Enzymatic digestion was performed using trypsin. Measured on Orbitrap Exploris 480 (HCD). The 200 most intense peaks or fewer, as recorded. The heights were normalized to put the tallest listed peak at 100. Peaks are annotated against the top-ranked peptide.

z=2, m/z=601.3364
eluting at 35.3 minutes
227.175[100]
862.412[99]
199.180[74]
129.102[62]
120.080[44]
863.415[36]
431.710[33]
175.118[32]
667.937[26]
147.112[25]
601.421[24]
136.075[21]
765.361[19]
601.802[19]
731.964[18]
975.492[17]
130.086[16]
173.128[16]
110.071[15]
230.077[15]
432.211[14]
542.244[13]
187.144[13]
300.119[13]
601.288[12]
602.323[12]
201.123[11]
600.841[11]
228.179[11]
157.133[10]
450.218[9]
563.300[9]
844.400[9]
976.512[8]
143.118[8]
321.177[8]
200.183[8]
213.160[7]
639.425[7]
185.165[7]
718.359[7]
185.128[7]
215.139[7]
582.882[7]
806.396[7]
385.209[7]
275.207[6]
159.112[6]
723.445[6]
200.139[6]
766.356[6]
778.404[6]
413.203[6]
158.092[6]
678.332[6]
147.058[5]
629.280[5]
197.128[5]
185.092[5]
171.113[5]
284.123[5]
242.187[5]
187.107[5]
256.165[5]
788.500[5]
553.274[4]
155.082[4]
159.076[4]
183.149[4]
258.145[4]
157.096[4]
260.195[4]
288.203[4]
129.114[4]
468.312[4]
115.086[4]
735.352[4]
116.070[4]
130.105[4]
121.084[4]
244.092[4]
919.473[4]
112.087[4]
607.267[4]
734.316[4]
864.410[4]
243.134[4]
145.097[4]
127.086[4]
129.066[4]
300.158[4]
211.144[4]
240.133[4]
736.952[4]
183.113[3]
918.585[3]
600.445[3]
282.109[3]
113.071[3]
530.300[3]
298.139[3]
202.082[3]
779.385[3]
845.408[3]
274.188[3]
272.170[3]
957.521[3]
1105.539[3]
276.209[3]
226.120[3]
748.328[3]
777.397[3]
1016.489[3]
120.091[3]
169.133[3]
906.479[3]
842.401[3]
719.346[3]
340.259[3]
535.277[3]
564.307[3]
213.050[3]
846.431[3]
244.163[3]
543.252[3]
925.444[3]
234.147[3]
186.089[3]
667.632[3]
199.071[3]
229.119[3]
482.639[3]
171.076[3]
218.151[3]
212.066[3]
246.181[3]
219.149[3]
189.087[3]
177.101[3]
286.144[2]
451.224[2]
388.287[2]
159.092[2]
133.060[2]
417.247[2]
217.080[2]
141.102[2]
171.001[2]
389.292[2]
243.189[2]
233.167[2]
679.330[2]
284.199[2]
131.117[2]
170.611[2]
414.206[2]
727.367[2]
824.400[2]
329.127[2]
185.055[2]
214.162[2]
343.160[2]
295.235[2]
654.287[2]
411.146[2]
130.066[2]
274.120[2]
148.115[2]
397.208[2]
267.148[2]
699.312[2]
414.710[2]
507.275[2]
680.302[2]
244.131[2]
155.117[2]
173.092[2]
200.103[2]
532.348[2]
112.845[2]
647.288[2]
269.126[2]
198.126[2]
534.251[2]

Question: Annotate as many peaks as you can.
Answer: {"147.112": "y1", "234.147": "y2", "321.177": "y3", "450.218": "y4", "563.300": "y5", "678.332": "y6", "765.361": "y7", "862.412": "y8", "431.710": "y8(2+)", "975.492": "y9", "227.175": "b2", "340.259": "b3", "129.102": "y1-H2O", "130.086": "y1-NH3", "432.211": "y4-H2O", "748.328": "y7-NH3", "844.400": "y8-H2O", "199.180": "a2", "282.109": "int PSD-H2O", "300.119": "int PSD", "413.203": "int IPSD", "542.244": "int PSDIE", "629.280": "int PSDIES", "148.115": "y1+i", "200.183": "a2+i", "228.179": "b2+i", "414.206": "int IPSD+i", "451.224": "y4+i", "543.252": "int PSDIE+i", "564.307": "y5+i", "679.330": "y6+i", "845.408": "y8-H2O+i", "863.415": "y8+i"}

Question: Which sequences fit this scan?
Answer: ILIPSDIESSK
Conf.: almost certain

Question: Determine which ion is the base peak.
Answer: The ion b2 accounts for m/z 227.175: the first 2 residues (IL), charge 1+.

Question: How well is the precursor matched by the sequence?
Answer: The m/z calculates to 601.3374, so the error is -1.6 ppm.